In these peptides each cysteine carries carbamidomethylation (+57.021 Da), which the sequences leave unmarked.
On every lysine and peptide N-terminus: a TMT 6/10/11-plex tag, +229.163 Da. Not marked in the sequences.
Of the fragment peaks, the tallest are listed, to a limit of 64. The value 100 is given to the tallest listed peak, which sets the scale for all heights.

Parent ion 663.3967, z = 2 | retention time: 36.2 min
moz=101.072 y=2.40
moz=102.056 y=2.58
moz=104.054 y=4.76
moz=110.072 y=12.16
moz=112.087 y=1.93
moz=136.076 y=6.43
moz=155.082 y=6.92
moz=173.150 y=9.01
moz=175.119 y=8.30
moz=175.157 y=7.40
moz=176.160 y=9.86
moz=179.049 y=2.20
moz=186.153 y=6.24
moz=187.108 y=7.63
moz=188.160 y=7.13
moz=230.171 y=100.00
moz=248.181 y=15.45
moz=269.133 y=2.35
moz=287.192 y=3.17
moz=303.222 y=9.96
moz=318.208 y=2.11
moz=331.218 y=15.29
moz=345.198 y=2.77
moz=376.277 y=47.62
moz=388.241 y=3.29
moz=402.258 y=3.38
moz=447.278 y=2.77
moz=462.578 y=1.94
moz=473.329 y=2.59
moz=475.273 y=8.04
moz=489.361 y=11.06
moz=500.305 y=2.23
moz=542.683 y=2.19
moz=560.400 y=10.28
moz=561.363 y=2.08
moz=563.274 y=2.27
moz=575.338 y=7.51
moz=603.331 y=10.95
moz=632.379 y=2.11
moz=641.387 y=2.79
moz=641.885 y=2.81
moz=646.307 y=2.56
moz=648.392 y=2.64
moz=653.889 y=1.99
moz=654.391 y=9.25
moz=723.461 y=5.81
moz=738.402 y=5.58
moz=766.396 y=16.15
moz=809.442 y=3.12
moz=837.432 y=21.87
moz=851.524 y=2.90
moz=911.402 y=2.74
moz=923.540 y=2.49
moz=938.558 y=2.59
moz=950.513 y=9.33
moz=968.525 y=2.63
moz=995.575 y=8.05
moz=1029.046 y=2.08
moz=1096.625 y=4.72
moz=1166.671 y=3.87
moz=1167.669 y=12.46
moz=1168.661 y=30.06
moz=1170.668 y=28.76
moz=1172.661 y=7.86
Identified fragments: y(1) at 376.277, y(2) at 489.361, y(3) at 560.400, y(4) at 723.461, y(5) at 851.524, y(6) at 938.558, y(7) at 995.575, b(1) at 331.218, b(2) at 388.241, b(3) at 475.273, b(4) at 603.331, b(5) at 766.396, b(6) at 837.432, b(7) at 950.513, a(1) at 303.222, a(3) at 447.278, a(4) at 575.338, a(5) at 738.402, a(6) at 809.442, prec-H2O++ at 654.391, immonium Q at 101.072, immonium Y at 136.076, intact tag at 230.171
Possible identities: {"TGSQYAIK": "near certain, 99%"}
Mods: only the fixed ones | Mass error: +2.4 ppm | Explained intensity: 57% | Cleavages seen: 7 of 7 | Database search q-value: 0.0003 | Species: Oreochromis niloticus | Order taken from the database: none

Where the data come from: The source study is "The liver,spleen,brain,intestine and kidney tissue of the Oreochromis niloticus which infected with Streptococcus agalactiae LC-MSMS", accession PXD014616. Derived from Oreochromis niloticus niloticus. Sample conditions: fraction: 5. Cleaved with trypsin. Fragmentation by HCD; spectra measured on Q Exactive.